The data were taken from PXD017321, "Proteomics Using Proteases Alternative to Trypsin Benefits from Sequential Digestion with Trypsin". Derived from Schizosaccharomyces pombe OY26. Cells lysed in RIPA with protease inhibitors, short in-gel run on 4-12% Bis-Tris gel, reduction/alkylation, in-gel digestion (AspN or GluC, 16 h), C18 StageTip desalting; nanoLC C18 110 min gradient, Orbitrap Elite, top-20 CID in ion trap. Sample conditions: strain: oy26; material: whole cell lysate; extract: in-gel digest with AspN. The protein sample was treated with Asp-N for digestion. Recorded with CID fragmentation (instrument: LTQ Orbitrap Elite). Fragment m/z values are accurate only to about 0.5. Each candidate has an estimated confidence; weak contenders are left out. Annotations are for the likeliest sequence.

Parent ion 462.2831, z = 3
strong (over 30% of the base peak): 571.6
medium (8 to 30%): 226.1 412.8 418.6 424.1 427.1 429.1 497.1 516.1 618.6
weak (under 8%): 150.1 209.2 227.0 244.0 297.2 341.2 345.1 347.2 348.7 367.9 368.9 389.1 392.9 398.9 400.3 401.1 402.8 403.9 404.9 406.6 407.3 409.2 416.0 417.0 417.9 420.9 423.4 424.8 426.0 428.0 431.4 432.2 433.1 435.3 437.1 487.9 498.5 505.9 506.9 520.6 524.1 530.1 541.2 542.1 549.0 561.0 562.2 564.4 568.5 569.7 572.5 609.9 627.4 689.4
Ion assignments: y1 (150.1); y6 (689.4); y11 2+ (571.6); y12 3+ (424.1); b3 (341.2); b12 2+ (618.6); b2-H2O (226.1); b8 2+ or b12 3+ (412.8)
ID: DKPAGVKKKIAVM
Confidence in the match: 99%
Formula: C62H113N17O16S
Theoretical neutral mass: 1383.8272 Da
Precursor error: +0.2 ppm
Share of listed intensity explained: 40%
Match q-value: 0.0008
Source protein: ATP-dependent 6-phosphofructokinase (pfk1, O42938)
Residues: 188-200
Organism: Schizosaccharomyces pombe
Precursor neutral mass: 1383.827 Da
Peptide ends: one end was not made by the enzyme
Order not fixed by the main ion series: A4-K7, K8-V12